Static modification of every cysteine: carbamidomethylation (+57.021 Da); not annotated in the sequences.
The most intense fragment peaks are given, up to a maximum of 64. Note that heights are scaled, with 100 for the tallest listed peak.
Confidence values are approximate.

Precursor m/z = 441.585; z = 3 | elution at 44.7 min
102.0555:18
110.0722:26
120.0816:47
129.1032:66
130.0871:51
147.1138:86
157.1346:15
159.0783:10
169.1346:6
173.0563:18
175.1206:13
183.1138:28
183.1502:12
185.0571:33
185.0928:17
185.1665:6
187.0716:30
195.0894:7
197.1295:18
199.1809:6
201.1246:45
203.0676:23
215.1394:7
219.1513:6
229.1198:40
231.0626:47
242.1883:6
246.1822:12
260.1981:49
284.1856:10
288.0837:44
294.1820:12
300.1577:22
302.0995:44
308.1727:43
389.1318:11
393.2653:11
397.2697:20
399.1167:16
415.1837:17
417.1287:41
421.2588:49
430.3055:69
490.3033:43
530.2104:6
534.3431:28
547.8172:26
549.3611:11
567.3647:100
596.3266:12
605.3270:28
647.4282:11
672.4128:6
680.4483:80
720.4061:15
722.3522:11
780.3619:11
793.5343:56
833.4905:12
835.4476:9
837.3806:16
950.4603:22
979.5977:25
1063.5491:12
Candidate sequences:
- IDDGELLHGILK (0.99)
Modifications: none
Theoretical neutral mass: 1321.7242 Da
Share of listed intensity explained: 76%
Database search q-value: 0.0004
Cleavage: one end was not made by the enzyme
Interpreted peaks:
102.0555,imm(E)
110.0722,imm(H)
129.1032,y1-H2O
130.0871,y1-NH3
147.1138,y1
159.0783,int. GE-CO
173.0563,int. DG
187.0716,int. GE
195.0894,int. HG
201.1246,a2
203.0676,int. DD-CO
229.1198,b2
231.0626,int. DD
242.1883,y2-H2O
260.1981,y2
284.1856,y5^2+
288.0837,int. DDG
300.1577,int. GEL
302.0995,int. DGE
308.1727,int. LHG
397.2697,y7^2+
415.1837,int. DGEL
417.1287,int. DDGE
421.2588,int. LLHG
430.3055,y4
490.3033,y9^2+
530.2104,b5
547.8172,y10^2+
567.3647,y5
596.3266,y11-H2O^2+
605.3270,y11^2+
680.4483,y6
793.5343,y7
950.4603,b9
979.5977,y9
1063.5491,b10

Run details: Experimental condition: run type: standard; material: synthetic tryptic peptide pool. The peptide ions were fragmented by HCD; the mass spectrometer was Orbitrap Fusion ETD. Source: synthetic peptides.